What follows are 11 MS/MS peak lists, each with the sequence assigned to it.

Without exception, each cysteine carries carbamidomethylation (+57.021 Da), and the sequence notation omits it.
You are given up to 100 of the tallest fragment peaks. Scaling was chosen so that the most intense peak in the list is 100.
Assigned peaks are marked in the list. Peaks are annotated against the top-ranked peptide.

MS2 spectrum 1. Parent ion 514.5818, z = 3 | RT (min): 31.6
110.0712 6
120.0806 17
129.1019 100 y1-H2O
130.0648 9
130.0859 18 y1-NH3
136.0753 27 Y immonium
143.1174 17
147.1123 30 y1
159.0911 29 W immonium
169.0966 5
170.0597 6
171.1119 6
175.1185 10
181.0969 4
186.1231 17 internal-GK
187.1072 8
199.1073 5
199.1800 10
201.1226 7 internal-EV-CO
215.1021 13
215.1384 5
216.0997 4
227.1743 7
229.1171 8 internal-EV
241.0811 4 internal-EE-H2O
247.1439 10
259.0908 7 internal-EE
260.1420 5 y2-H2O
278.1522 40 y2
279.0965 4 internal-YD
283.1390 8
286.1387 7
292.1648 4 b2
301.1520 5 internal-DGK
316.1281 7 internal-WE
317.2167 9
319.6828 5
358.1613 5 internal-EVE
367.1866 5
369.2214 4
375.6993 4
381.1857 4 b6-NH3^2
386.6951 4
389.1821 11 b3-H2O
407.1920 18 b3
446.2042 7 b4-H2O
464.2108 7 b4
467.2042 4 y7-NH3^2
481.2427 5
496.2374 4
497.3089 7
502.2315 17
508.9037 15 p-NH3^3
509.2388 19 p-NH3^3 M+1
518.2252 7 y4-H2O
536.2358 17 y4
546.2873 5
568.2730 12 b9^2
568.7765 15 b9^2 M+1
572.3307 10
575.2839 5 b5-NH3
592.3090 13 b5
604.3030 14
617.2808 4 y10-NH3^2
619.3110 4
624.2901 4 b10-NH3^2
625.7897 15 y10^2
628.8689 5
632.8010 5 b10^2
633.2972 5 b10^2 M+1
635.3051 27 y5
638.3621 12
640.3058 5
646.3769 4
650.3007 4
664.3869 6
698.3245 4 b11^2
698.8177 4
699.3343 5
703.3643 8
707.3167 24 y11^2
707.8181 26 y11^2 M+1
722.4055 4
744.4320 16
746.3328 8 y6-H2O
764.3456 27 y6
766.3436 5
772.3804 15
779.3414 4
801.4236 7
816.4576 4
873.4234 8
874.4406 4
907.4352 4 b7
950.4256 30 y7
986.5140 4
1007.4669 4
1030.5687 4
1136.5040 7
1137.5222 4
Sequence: KYDGKWEVEEMK
Estimated probability: 99%
Elemental formula: C69H104N16O22S; Monoisotopic mass: 1540.7232 Da; Taxon: Homo sapiens; Measured neutral mass: 1540.724 Da

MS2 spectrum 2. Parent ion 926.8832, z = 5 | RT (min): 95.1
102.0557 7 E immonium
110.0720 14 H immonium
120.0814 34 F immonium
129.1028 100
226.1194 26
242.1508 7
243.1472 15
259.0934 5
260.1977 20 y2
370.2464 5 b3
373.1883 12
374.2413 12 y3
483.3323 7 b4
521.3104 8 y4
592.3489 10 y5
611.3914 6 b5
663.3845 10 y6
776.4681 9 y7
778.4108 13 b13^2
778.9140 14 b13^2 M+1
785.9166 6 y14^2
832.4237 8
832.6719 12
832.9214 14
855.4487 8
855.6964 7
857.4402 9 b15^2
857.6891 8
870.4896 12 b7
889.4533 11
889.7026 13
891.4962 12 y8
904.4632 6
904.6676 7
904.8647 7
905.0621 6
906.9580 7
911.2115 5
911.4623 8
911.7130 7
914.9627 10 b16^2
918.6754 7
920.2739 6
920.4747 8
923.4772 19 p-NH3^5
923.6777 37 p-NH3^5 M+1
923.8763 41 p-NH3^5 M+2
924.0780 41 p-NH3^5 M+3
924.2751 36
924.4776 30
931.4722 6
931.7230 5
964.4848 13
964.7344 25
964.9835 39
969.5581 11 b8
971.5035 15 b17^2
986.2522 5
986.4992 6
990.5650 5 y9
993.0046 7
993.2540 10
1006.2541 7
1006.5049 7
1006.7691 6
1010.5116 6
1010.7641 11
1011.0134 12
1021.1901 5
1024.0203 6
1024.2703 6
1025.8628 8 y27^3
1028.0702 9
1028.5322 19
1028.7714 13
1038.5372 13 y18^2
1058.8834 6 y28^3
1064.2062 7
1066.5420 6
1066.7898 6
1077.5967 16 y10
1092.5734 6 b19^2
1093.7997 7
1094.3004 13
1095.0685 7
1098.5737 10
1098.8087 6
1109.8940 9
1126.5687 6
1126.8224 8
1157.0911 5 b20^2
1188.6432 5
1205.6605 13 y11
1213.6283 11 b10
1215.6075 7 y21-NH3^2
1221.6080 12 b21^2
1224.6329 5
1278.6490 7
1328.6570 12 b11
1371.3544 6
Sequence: KLQIQCVVEDDKVGTDLLEEEITKFEEHVQSVDIAAFNKI
Estimated probability: 99%
Elemental formula: C204H329N51O69S; Monoisotopic mass: 4629.3524 Da; Taxon: Homo sapiens; Measured neutral mass: 4629.380 Da

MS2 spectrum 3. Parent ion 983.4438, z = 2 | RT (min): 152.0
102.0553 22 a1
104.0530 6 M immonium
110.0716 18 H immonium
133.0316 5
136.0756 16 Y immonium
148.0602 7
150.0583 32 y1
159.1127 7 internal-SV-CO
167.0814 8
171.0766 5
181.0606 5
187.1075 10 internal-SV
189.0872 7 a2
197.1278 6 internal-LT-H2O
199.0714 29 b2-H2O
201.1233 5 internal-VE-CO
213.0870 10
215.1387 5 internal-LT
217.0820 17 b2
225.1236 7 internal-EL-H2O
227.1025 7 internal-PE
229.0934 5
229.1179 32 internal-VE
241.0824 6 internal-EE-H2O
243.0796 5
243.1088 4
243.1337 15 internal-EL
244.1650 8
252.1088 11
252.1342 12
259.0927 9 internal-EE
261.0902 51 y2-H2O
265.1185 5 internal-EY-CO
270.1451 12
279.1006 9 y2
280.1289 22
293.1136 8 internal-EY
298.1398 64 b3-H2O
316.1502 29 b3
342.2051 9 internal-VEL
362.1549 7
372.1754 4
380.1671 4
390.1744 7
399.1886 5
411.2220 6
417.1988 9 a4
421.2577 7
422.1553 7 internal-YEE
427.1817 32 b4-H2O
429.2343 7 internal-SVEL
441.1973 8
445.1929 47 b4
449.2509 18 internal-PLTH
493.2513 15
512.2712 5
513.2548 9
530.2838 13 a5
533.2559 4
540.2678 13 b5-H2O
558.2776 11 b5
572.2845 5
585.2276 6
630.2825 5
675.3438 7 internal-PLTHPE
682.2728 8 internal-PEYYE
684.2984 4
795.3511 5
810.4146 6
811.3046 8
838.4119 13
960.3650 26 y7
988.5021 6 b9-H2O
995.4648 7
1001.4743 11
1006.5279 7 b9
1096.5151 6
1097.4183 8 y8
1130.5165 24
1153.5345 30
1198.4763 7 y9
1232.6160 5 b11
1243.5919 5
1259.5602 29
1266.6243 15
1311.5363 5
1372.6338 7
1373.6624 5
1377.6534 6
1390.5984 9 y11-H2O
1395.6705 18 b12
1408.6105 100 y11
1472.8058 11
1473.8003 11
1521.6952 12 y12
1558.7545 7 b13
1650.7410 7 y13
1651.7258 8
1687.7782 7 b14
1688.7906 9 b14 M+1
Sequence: ESVELPLTHPEYYEEM
Estimated probability: 99%
Elemental formula: C88H128N18O31S; Monoisotopic mass: 1964.8714 Da; Taxon: Homo sapiens; Measured neutral mass: 1964.873 Da

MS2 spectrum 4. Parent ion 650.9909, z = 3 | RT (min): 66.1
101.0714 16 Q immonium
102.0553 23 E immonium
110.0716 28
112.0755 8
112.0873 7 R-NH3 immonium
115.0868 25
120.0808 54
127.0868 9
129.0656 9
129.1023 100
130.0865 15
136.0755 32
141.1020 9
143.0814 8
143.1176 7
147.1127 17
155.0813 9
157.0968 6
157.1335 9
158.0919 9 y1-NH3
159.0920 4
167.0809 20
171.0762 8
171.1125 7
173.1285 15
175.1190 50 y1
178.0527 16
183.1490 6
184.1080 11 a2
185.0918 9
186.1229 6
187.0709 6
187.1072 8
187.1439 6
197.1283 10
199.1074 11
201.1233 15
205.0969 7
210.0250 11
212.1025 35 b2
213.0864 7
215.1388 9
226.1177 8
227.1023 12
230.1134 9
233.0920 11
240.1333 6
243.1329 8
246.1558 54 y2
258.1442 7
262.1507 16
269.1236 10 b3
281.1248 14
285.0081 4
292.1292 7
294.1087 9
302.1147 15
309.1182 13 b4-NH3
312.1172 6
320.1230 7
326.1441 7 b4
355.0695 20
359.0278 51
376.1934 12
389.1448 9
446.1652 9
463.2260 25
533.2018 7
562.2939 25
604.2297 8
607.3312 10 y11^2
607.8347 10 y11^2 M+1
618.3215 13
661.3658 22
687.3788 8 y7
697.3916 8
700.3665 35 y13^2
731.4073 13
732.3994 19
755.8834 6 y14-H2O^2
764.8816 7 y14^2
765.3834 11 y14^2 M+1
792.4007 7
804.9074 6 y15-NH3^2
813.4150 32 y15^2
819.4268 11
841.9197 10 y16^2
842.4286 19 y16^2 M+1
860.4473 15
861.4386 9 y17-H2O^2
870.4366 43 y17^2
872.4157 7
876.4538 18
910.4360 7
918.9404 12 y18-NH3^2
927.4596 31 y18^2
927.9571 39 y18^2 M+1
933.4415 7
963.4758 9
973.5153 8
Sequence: PNGGPEGEEQIRGALAEAR
Estimated probability: 99%
Elemental formula: C80H131N27O30; Monoisotopic mass: 1949.9555 Da; Taxon: Homo sapiens; Measured neutral mass: 1949.951 Da

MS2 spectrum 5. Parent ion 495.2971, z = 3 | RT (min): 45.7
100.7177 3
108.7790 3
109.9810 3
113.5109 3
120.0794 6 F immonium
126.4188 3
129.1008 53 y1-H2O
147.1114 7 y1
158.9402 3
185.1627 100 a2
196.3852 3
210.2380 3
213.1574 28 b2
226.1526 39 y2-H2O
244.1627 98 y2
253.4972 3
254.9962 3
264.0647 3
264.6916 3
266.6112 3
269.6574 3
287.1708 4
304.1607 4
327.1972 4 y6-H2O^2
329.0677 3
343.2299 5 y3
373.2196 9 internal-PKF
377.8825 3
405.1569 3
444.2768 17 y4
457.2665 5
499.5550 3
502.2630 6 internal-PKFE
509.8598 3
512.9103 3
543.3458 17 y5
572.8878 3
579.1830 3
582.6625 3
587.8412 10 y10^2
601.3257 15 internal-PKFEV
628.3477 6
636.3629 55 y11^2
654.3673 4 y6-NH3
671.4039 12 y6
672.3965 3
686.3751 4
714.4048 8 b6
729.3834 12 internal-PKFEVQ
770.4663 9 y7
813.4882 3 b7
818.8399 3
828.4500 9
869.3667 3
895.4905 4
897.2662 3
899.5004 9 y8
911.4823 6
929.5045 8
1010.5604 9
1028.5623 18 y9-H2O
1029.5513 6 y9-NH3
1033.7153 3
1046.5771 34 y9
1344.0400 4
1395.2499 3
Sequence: VLPKFEVQVTVPK
Estimated probability: 90%
Elemental formula: C71H118N16O18; Monoisotopic mass: 1482.8810 Da; Taxon: Homo sapiens; Measured neutral mass: 1482.869 Da

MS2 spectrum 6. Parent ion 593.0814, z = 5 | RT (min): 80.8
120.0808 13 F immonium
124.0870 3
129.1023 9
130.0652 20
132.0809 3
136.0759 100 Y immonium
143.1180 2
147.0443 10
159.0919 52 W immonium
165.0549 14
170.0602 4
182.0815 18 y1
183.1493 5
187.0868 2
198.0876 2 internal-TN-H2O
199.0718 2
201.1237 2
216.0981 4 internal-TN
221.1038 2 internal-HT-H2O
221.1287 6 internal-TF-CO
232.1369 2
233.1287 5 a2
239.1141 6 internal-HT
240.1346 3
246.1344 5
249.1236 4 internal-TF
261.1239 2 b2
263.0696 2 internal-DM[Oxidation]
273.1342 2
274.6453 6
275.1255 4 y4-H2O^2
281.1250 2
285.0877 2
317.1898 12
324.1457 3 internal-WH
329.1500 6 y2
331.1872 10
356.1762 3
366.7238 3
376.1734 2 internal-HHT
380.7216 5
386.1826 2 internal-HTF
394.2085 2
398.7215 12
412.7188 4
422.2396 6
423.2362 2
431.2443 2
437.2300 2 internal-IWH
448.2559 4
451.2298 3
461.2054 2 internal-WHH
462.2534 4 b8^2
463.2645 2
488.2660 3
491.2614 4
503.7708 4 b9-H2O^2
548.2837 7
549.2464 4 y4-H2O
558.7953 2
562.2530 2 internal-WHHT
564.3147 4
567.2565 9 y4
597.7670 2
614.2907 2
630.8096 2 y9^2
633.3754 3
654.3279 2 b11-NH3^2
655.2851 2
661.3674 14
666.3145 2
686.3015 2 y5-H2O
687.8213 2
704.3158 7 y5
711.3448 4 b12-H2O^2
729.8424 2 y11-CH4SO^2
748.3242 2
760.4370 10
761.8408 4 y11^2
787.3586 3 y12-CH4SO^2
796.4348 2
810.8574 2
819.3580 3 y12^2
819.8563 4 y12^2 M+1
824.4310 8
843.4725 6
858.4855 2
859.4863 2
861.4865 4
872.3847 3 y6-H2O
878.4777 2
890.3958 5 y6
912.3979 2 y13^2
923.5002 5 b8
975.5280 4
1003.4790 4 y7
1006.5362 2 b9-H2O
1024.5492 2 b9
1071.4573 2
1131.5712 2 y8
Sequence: YPIEHGIITNWDDM[Oxidation]EKIWHHTFY
Estimated probability: 99%
Elemental formula: C139H189N33O38S; Monoisotopic mass: 2960.3592 Da; Measured neutral mass: 2960.371 Da

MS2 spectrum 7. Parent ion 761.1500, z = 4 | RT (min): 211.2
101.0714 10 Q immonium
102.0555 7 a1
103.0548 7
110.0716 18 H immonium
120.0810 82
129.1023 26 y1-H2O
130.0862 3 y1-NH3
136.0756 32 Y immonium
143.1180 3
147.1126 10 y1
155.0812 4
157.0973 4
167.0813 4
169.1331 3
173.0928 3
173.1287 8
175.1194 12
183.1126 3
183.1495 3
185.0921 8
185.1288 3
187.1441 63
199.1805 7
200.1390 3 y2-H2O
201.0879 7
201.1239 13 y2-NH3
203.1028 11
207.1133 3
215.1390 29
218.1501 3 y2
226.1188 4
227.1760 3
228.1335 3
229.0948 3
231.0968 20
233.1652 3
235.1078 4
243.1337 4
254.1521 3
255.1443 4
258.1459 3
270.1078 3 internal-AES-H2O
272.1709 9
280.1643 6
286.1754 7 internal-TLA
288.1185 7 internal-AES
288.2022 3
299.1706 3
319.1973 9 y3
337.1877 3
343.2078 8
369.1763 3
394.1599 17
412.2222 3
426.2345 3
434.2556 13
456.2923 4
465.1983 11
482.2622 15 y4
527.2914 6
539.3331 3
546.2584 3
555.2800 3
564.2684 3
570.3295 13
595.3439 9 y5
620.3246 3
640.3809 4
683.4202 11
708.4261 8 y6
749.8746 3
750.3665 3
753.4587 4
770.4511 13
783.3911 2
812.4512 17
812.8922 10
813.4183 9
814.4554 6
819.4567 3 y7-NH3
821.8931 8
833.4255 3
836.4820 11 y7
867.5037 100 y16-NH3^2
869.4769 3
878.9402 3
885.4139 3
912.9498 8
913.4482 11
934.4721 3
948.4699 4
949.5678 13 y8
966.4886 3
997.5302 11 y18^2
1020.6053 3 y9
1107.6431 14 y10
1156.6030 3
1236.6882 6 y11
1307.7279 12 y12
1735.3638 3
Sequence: [Acetyl]-SHPQQMALLDQTKTLAESALQLLYTAK
Estimated probability: 90%
Elemental formula: C134H221N35O43S; Monoisotopic mass: 3040.5903 Da; Taxon: Homo sapiens; Measured neutral mass: 3040.571 Da

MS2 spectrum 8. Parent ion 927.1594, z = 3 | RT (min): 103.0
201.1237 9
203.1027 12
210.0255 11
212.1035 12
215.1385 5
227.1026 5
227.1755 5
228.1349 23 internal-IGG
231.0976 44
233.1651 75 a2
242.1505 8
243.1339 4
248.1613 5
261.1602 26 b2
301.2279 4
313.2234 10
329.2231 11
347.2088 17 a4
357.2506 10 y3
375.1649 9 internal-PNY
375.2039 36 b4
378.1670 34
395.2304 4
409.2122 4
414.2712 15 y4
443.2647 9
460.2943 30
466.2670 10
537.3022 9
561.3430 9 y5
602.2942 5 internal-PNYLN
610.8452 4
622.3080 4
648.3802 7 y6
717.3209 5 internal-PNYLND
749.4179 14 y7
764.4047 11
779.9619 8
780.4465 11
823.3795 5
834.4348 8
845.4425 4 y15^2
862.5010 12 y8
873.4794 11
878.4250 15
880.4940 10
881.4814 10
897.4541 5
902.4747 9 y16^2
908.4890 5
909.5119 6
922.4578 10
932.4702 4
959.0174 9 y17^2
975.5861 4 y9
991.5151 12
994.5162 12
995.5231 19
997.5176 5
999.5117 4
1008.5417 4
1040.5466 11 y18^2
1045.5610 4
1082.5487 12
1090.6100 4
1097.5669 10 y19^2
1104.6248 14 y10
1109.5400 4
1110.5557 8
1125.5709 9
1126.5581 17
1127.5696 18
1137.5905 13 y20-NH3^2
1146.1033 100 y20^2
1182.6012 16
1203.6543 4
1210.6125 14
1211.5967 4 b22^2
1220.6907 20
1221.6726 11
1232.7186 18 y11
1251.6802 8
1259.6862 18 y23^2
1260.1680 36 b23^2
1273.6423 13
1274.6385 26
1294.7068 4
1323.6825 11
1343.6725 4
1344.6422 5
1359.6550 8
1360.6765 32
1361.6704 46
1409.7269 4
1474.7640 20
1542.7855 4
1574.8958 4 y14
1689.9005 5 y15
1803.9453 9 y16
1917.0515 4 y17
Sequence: FIGGLPNYLNDDQVKELLTSFGPLK as its M+1 isotope
Estimated probability: 85%
Could also be: other 15%
Elemental formula: C129H200N30O38; Monoisotopic mass: 2777.4640 Da; Taxon: Homo sapiens; Measured neutral mass: 2778.456 Da (M+1 peak)

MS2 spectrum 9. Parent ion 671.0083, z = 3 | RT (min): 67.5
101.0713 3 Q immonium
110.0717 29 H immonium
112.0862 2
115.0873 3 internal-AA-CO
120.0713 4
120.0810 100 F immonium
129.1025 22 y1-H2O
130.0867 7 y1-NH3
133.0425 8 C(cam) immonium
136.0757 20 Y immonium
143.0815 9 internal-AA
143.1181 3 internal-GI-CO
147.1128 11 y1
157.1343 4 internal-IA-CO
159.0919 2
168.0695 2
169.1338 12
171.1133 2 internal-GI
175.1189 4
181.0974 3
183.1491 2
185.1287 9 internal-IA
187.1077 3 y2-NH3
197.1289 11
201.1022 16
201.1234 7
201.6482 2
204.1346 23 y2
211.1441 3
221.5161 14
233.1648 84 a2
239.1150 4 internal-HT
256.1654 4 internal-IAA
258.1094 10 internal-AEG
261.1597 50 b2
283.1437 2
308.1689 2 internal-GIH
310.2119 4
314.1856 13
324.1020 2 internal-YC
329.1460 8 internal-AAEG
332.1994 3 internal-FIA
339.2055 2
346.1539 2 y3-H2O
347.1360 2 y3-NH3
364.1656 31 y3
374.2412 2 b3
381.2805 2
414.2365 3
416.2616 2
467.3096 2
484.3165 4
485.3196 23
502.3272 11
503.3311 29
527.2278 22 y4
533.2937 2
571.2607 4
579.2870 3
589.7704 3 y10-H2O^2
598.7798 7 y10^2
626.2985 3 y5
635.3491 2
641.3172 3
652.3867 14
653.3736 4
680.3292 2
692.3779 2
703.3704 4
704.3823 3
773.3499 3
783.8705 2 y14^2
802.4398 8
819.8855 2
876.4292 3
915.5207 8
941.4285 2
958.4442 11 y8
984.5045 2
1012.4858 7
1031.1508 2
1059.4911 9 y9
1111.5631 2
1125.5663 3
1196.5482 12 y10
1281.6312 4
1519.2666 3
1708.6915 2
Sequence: LFIAAEGIHTGQFVYCGK
Estimated probability: 99%
Elemental formula: C93H139N23O25S; Monoisotopic mass: 2010.0033 Da; Taxon: Homo sapiens; Measured neutral mass: 2010.003 Da

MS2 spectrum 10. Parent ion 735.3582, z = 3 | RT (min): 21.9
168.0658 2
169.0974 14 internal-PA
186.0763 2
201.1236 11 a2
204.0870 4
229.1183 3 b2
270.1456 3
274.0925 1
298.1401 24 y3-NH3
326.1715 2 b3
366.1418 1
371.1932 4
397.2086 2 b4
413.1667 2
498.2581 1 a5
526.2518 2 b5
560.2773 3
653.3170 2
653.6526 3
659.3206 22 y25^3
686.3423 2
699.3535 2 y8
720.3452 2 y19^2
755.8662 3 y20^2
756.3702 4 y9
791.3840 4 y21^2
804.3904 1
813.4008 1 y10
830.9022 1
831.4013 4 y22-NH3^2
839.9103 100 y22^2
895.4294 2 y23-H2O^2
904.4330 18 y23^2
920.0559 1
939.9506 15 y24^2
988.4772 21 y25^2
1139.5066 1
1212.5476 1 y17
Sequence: DLPAEPAAARGGGGGGGGGGGGRGPQA
Estimated probability: 90%
Elemental formula: C88H142N34O33; Monoisotopic mass: 2203.0479 Da; Taxon: Homo sapiens; Measured neutral mass: 2203.053 Da

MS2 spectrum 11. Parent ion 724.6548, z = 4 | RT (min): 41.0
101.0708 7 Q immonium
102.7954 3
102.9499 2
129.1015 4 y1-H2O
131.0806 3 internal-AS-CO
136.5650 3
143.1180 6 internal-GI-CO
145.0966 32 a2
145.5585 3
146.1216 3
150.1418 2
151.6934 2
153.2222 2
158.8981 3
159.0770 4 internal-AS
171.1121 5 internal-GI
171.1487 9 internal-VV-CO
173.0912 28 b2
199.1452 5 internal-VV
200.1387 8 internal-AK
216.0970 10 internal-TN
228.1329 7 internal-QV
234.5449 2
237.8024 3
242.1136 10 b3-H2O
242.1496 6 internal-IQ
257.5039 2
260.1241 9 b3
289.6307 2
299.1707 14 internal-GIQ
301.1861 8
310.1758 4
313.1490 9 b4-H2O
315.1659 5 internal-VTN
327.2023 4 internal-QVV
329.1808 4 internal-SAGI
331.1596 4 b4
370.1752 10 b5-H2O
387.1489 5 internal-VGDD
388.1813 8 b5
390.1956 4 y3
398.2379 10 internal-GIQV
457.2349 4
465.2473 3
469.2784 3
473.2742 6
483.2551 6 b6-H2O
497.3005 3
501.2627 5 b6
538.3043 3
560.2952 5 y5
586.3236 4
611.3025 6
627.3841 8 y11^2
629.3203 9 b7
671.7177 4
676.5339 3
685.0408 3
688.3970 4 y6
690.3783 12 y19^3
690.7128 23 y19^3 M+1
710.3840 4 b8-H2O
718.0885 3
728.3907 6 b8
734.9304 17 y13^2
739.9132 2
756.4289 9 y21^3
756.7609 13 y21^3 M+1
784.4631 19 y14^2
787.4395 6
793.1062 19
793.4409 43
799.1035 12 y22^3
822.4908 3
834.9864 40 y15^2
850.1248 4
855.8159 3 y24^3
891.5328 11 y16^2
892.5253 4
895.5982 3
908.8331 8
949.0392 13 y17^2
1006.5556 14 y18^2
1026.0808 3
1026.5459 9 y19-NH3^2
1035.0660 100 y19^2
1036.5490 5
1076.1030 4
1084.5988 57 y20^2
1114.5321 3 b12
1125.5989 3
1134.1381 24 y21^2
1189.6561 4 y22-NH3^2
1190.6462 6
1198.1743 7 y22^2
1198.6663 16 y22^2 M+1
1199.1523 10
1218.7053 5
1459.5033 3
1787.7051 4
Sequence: TASAGIQVVGDDLTVTNPKRIAKAVNEK
Estimated probability: 99%
Elemental formula: C124H215N37O42; Monoisotopic mass: 2894.5825 Da; Taxon: Homo sapiens; Measured neutral mass: 2894.590 Da

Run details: The sample is from Homo sapiens. Acquired with HCD fragmentation.